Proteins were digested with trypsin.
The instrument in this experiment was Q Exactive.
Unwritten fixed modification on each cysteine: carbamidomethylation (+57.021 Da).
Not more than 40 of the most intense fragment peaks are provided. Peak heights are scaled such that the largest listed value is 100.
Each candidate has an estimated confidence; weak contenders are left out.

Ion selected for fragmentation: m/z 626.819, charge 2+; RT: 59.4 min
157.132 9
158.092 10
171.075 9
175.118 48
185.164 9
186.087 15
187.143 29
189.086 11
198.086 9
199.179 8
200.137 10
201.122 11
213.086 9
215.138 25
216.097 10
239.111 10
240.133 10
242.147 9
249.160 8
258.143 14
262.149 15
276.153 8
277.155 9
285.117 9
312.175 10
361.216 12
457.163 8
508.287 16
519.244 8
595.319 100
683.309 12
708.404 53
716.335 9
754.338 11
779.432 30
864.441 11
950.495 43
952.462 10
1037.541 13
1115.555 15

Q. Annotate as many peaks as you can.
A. 175.118 y1 +R, 262.149 y2 +S, 361.216 y3 +V, 508.287 y4 +F, 595.319 y5 +S, 708.404 y6 +I, 779.432 y7 +A, 950.495 y9 +GN, 1037.541 y10 +S, 216.097 b3 +AGS, 158.092 y1-NH3, 198.086 b3-H2O, 285.117 b4-H2O, 457.163 b6-NH3, 186.087 internal-NA, 201.122 internal-IS

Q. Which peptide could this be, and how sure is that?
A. AGSSGNAISFVSR [0.99]

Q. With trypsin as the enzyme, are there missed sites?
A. Zero.

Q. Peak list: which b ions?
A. b3.